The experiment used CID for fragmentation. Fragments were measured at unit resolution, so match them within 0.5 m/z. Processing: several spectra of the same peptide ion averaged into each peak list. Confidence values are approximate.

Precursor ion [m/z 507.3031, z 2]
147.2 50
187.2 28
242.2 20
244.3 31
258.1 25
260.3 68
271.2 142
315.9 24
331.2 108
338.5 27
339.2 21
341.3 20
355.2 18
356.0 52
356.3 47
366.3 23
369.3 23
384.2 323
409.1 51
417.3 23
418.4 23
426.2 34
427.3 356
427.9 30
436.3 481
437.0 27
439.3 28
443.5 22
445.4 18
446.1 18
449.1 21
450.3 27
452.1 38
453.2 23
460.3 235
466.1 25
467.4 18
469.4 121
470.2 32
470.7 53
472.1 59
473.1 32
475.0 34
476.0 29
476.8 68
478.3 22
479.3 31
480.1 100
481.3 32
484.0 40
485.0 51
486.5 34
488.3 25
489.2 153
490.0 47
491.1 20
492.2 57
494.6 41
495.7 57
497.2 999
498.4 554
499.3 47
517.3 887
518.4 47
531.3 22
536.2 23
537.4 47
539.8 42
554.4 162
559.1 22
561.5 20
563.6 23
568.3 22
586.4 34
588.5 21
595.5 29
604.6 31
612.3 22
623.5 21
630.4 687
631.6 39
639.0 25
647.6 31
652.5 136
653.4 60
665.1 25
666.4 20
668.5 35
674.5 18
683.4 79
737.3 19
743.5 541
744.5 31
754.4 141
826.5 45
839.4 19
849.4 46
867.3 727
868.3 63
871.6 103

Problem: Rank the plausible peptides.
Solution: AAQLIGEAIK - 0.99

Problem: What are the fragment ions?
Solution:
147.2 y1
242.2 y2-H2O
260.3 y2
271.2 b3
331.2 y3
356.3 a4
366.3 b4-H2O
384.2 b4
436.3 y8++
460.3 y4
469.4 a5
479.3 b5-H2O
497.2 b5
517.3 y5
518.4 y5 13C
537.4 b6-NH3
554.4 b6
630.4 y6
631.6 y6 13C
666.4 b7-NH3
683.4 b7
743.5 y7
744.5 y7 13C
754.4 b8
871.6 y8

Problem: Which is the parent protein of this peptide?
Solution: Prohibitin-2 (phb2, O94550), residues 238 to 247.

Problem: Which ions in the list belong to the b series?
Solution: b3, b4, b5, b6, b7 and b8.

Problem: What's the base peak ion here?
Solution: Ion: b5. m/z: 497.2. Corresponds to the first 5 residues (AAQLI), charge 1+.

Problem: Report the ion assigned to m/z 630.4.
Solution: The m/z 630.4 peak is y6, meaning the last 6 residues (IGEAIK), charge 1+.